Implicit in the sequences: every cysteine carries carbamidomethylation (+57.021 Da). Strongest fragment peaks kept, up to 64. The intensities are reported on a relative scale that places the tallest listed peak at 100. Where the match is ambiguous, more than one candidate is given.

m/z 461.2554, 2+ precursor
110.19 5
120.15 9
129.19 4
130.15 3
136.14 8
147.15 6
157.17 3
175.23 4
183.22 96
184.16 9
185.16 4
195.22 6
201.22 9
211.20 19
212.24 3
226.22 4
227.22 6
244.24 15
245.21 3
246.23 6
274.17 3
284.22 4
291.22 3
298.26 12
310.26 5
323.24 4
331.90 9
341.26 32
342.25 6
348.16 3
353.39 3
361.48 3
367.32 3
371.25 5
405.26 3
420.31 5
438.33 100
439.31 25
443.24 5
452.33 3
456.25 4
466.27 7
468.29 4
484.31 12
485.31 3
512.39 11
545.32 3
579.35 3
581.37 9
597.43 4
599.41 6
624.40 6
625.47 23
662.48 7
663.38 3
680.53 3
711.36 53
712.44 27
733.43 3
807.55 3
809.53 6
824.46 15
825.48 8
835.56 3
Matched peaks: {"y1": 147.15, "y2": 244.24, "y3": 341.26, "y4": 438.33, "y6": 624.40, "y7": 711.36, "y8": 824.46, "b2": 211.20, "b3": 298.26, "b5": 484.31, "b6": 581.37, "y1-H2O": 129.19, "y2-H2O": 226.22, "y2-NH3": 227.22, "y3-H2O": 323.24, "y4-H2O": 420.31, "y8-NH3": 807.55, "b5-H2O": 466.27, "a2": 183.22, "y4 iso1": 439.31, "b5 iso1": 485.31, "y7 iso1": 712.44, "y8 iso1": 825.48}
Proposed sequence: PISGEPPPK [99%]
Modified residues: none
Elemental formula: C42H68N10O13
Theoretical neutral mass: 920.4967 Da
Error: -0.5 ppm
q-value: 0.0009
Source protein: Myosin-binding protein C, slow-type (MYBPC1, Q00872)
Observed mass: 920.496 Da
Order not shown by the fragments: G4-E5

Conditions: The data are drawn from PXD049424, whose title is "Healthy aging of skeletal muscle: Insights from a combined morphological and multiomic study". Taxonomy: Homo sapiens. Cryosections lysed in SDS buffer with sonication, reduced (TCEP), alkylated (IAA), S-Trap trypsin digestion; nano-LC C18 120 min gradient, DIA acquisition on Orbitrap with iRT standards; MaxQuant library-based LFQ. Sample details: material: skeletal muscle biopsy; clinical group: healthy (no neuromuscular disorder); extract: whole tissue protein lysate, tryptic digest. Proteins were subjected to digestion with trypsin. Instrument used: Orbitrap Fusion Lumos. Fragmentation used: HCD. Fragment masses are of low resolution, good to about 0.5 m/z.